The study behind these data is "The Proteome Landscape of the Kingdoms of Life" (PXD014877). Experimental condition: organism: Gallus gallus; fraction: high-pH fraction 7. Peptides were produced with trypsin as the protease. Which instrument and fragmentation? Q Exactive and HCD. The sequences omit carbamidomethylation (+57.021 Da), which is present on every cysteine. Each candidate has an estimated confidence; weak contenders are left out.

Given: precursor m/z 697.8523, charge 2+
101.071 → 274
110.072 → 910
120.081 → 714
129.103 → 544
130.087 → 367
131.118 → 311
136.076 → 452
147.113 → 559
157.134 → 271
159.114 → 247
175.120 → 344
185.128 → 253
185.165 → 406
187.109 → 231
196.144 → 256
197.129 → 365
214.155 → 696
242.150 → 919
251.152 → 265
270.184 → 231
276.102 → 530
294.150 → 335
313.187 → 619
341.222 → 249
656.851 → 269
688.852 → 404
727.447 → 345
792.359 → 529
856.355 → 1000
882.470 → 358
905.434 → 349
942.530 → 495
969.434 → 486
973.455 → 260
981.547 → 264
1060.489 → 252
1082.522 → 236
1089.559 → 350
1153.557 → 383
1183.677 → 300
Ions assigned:
mz,ion
101.071,a1
129.103,y1-H2O
130.087,y1-NH3
147.113,y1
214.155,a2
242.150,b2
294.150,y2
313.187,b3
688.852,precursor-H2O^2
792.359,y7-CH4SO
856.355,y7
905.434,y8-CH4SO
969.434,y8
1082.522,y9
1089.559,y10-CH4SO
1153.557,y10
Sequence: QLALISVCTDM(ox)K
How sure: 98%
Modifications: oxidation on M11
Elemental formula: C58H103N15O20S2
Precursor error: -3.2 ppm
Cleavages seen: 6 of 11
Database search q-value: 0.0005
Order taken from the database: Q1-L2, S6-D10